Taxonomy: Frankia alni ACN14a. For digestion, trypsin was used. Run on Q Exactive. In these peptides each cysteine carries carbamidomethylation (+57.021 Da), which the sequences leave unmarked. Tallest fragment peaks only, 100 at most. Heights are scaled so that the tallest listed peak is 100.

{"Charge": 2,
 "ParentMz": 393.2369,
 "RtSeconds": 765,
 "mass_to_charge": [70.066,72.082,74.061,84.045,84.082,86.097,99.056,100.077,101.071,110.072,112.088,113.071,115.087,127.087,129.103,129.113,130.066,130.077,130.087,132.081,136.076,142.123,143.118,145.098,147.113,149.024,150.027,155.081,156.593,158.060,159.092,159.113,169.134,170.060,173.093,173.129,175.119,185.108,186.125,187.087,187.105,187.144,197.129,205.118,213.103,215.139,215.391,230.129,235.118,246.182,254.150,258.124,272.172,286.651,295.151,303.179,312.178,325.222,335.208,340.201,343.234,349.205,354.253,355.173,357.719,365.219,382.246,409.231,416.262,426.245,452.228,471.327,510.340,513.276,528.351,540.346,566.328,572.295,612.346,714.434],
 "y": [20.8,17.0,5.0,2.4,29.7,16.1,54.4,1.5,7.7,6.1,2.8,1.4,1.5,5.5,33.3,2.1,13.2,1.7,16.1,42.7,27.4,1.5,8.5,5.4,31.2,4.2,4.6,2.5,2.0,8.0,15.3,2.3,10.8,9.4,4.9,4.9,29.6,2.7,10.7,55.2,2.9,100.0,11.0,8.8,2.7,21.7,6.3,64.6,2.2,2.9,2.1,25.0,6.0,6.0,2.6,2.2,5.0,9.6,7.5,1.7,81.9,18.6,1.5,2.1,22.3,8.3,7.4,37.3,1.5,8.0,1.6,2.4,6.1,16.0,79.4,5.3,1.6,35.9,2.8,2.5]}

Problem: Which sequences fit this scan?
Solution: AWGKPVK
Match probability: 0.99

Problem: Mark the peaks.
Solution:
70.07: immonium P
72.08: immonium V
84.08: immonium K-17
129.10: y(1)-18
130.09: y(1)-17
147.11: y(1)
159.09: immonium W
230.13: a(2)
246.18: y(2)
258.12: b(2)
325.22: y(3)-18
343.23: y(3)
349.21: y(6)-17(2+)
357.72: y(6)(2+)
382.25: internal GKPV
471.33: y(4)
528.35: y(5)
714.43: y(6)

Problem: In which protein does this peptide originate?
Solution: SsuA/THI5-like domain-containing protein (FRAAL0148, Q0RUB6), residues 209 to 215.